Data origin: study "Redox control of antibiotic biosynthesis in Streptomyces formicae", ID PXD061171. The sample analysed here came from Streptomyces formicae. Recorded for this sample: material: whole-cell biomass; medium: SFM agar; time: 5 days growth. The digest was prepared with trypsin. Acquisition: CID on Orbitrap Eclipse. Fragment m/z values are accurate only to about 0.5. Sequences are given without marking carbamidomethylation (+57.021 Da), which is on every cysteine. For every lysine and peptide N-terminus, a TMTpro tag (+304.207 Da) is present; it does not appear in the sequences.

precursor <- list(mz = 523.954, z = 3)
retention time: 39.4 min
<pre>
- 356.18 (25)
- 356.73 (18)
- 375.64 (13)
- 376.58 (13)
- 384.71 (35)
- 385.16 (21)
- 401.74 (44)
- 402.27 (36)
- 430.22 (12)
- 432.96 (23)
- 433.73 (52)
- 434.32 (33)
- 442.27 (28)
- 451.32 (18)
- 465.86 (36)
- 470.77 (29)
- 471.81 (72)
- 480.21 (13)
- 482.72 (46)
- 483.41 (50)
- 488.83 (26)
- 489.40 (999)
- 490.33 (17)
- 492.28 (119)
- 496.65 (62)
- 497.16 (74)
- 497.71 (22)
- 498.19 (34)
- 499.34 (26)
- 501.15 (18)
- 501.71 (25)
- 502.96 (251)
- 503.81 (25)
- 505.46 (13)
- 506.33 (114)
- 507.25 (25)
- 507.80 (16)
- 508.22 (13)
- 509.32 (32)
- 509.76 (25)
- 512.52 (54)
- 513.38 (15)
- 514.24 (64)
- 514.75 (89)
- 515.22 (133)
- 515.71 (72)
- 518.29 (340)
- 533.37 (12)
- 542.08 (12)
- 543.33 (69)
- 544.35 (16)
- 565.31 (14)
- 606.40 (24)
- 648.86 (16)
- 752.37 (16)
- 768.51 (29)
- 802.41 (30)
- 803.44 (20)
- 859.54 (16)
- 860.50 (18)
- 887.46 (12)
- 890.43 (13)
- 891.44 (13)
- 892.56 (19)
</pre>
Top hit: HTPAGPVAM[Oxidation]AAAR
P(correct): 0.99
Chemical formula: C61[13C]7H113N19[15N]2O19S | Bond coverage: 5 of 12 | Source protein: Puitative transferase (KY5_6934, A0A291QK49) | Residues: 125-137 | Taxon: Streptomyces formicae | Observed mass: 1568.840 Da
Fragment annotation: 515.22 is a2, 514.75 is y11(2+), 543.33 is b2, 401.74 is y8(2+), 465.86 is y10(2+), 802.41 is y8, 768.51 is b5, 442.27 is b1, 606.40 is y6, 803.44 is y8 13C, 544.35 is b2 13C